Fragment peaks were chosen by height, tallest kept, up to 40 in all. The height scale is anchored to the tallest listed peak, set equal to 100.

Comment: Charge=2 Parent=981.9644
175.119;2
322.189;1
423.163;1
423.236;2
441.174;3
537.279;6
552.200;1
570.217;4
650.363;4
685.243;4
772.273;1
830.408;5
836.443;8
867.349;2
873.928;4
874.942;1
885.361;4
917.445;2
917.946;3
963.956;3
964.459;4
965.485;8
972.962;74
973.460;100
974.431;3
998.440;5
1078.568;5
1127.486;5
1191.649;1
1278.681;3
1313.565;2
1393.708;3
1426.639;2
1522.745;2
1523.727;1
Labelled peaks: 973.460: prec-17^2, 972.962: prec-18^2, 965.485: y7, 836.443: y6, 537.279: y4, 1078.568: y8, 998.440: b9, 1127.486: b10, 830.408: y13^2, 570.217: b5, 650.363: y5, 873.928: y14^2, 685.243: b6, 885.361: b8, 441.174: b4, 1393.708: y11, 917.946: y15^2 13C, 1278.681: y10, 1522.745: y12, 917.445: y15^2, 867.349: b8-18, 423.236: y3, 1313.565: b11, 1426.639: b12, 175.119: y1, 772.273: b7, 322.189: y2, 1191.649: y9, 423.163: b4-18, 552.200: b5-18
Ranked matches:
  ESSHEDSLLEWLNTFR 0.99
Mods: none; Precursor mass error: +1.2 ppm; Explained intensity: 95%; Observed mass: 1961.914 Da

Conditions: Recorded for this sample: run type: standard. Fragmentation was done with HCD. These are synthetic peptides, not a digest.